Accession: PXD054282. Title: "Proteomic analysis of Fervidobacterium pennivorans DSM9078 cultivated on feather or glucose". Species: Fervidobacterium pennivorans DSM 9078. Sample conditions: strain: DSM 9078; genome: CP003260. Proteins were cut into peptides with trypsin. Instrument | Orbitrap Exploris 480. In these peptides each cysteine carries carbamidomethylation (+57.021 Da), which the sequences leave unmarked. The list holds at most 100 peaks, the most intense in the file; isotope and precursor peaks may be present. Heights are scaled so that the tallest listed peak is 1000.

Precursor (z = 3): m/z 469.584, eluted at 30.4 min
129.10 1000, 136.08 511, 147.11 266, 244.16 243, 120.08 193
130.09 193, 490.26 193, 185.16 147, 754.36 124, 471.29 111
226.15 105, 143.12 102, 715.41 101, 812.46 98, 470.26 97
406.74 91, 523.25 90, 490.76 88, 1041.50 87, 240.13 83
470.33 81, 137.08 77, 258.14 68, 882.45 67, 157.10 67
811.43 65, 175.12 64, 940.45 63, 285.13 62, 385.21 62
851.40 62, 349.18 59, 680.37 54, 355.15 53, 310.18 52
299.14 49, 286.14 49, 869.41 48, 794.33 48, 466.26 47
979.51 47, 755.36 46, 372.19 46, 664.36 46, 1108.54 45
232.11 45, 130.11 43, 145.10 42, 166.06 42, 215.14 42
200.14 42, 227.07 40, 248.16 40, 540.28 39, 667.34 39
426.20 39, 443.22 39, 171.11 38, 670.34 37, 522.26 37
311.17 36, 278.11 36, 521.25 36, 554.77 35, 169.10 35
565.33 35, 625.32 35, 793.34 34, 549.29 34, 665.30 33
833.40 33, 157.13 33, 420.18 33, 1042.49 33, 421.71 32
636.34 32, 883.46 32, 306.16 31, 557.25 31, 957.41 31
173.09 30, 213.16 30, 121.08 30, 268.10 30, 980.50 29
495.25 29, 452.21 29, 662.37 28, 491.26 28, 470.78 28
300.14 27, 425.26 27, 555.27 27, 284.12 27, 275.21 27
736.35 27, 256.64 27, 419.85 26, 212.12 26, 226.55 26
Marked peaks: 147.11 y1, 248.16 y2, 466.26 y4, 565.33 y5, 1108.54 y10, 554.77 y10^2+, 171.11 b2, 421.71 b8^2+, 129.10 y1-18, 130.09 y1-17, 540.28 b6-18, 143.12 a2, 120.08 F immonium, 121.08 F immonium iso1, 130.11 y1-18 iso1, 555.27 y10^2+ iso1
Top candidate: VAKDSGFHVFATK, 0.99
Mods: none
Bonds covered: 6 of 12
Species: Fervidobacterium pennivorans
Observed mass: 1405.730 Da